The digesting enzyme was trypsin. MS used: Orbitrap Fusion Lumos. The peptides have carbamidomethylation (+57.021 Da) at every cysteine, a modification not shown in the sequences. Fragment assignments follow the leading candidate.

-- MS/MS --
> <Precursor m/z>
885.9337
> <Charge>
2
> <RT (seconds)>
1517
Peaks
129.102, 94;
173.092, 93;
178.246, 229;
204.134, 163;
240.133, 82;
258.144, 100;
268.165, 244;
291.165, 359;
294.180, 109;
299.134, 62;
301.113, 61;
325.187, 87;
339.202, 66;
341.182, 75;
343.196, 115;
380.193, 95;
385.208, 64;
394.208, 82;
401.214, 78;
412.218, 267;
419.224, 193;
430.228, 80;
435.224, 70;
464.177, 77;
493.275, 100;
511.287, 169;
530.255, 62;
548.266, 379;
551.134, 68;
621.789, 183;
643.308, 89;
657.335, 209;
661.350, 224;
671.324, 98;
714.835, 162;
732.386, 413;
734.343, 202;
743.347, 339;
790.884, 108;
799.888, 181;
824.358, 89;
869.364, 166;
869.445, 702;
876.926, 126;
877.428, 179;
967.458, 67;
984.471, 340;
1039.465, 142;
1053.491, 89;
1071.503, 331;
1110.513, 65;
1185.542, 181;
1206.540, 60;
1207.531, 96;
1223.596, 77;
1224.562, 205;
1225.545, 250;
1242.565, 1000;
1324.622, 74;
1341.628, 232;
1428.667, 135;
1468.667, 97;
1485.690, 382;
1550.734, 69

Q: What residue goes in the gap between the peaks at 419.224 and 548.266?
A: Observed 129.042, residue mass 129.043, matched to glutamate (E).

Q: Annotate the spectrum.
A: 204.134 y2 +GK, 291.165 y3 +S, 419.224 y4 +Q, 548.266 y5 +E, 661.350 y6 +L, 732.386 y7 +A, 869.445 y8 +H, 984.471 y9 +D, 1071.503 y10 +S, 1185.542 y11 +N, 1242.565 y12 +G, 621.789 y12(2+), 1341.628 y13 +V, 671.324 y13(2+), 1428.667 y14 +S, 714.835 y14(2+), 1485.690 y15 +G, 743.347 y15(2+), 799.888 y16(2+) +I, 173.092 b2 +AT, 343.196 b4 +IG, 430.228 b5 +S, 1110.513 b12, 1223.596 b13 +L, 129.102 y1-18, 401.214 y4-18, 530.255 y5-18, 1053.491 y10-18, 1224.562 y12-18, 1225.545 y12-17, 1468.667 y15-17, 734.343 y15-18(2+), 790.884 y16-18(2+), 268.165 b3-18, 325.187 b4-18, 412.218 b5-18, 511.287 b6-18, 876.926 parent-18(2+), 240.133 internal IGS-18, 258.144 internal IGS, 877.428 parent-18(2+) M+1

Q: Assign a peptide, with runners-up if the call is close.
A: ATIGSVGNSDHALEQSGK (prob. 0.99)

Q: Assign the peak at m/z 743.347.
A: The ion observed at m/z 743.347 is y15(2+). It represents the last 15 residues (GSVGNSDHALEQSGK), charge 2+.

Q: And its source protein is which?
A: Large ribosomal subunit protein uL2 (rplB, A0A0S3UJG9), residues 190 to 207.

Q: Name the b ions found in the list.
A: b2, b4, b5, b12 and b13.

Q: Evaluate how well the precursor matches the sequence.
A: We calculate m/z 885.9345, so the error is -0.9 ppm.